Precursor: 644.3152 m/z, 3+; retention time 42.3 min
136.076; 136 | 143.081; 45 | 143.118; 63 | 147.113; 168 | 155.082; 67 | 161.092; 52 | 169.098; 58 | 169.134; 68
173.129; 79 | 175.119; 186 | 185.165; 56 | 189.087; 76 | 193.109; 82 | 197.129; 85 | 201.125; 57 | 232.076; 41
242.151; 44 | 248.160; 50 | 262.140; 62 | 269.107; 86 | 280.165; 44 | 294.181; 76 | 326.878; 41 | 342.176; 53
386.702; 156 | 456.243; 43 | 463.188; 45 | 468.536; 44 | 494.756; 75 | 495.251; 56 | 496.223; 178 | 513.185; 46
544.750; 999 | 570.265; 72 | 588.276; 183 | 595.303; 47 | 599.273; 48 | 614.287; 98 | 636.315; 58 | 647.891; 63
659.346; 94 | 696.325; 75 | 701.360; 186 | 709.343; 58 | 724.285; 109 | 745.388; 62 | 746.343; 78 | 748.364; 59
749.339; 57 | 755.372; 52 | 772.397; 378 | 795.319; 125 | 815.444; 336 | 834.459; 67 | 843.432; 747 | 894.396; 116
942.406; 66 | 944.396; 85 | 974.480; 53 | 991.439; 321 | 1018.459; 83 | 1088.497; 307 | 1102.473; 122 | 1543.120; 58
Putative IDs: {"RQSESIAAPPVASEDMDK": "confident, 99%"}
Modifications: none | Bond coverage: 10 of 17 | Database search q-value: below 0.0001 | Protein's organism: Mus musculus | Order taken from the database: R1-S5, S13-M16
Fragment assignments: 143.081 -> int. AA, 147.113 -> y1, 169.098 -> int. AP, 169.134 -> int. PV-28, 173.129 -> int. SI-28, 197.129 -> int. PV, 201.125 -> int. SI, 262.140 -> y2, 294.181 -> int. PPV, 342.176 -> b6-18^2, 386.702 -> b7^2, 496.223 -> y9^2, 544.750 -> y10^2, 570.265 -> b5-18, 588.276 -> b5, 701.360 -> b6, 724.285 -> y6, 755.372 -> b7-17, 772.397 -> b7, 795.319 -> y7, 815.444 -> a8, 843.432 -> b8, 894.396 -> y8, 991.439 -> y9, 1088.497 -> y10

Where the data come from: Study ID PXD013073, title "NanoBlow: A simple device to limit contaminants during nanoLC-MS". In terms of species, the sample is from Mus musculus. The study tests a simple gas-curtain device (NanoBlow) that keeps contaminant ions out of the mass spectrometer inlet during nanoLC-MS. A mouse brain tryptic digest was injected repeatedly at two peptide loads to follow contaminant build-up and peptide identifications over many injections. Conditions of this sample: material: brain tryptic digest; dose: 100 ng peptide injected. The sample was digested using trypsin. Spectra from Q Exactive, fragmentation method HCD.